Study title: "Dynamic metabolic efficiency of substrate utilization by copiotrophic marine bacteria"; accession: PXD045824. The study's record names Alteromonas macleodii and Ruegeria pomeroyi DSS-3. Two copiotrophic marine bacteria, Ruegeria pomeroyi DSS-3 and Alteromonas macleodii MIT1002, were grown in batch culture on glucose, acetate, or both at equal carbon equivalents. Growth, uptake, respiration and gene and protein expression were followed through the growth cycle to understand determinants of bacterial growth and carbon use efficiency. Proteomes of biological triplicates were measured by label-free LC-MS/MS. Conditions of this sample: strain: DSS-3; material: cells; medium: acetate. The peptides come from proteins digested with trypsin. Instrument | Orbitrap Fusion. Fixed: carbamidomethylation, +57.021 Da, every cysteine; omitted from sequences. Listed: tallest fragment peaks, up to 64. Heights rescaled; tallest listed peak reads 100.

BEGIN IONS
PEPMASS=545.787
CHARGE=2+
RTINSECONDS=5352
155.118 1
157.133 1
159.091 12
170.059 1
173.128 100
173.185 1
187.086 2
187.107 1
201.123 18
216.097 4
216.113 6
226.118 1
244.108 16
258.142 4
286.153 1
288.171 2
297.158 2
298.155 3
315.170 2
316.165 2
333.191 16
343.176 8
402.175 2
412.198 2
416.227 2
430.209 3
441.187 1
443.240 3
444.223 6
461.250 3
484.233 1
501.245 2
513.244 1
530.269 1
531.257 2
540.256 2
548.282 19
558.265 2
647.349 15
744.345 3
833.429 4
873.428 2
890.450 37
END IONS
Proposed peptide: TVGWVSQWK
Reliability: 0.99
PTMs: none; Molecular formula: C52H75N13O13; Bond coverage: 6 of 8; Taxon: Ruegeria pomeroyi; Precursor neutral mass: 1089.559 Da
Peak identities: y(2) at 333.191, y(3) at 461.250, y(4) at 548.282, y(5) at 647.349, y(6) at 833.429, y(7) at 890.450, b(2) at 201.123, b(3) at 258.142, b(4) at 444.223, y(2)-NH3 at 316.165, y(3)-H2O at 443.240, y(4)-H2O at 530.269, y(4)-NH3 at 531.257, y(5)-H2O 2+ at 315.170, y(7)-NH3 at 873.428, a(2) at 173.128, a(4) at 416.227, internal VS at 187.107, internal SQ at 216.097, internal GW-CO at 216.113, internal GW at 244.108, internal WV at 286.153, internal VGW at 343.176, internal SQW at 402.175, internal GWVS at 430.209, internal WVSQ at 501.245, W immonium at 159.091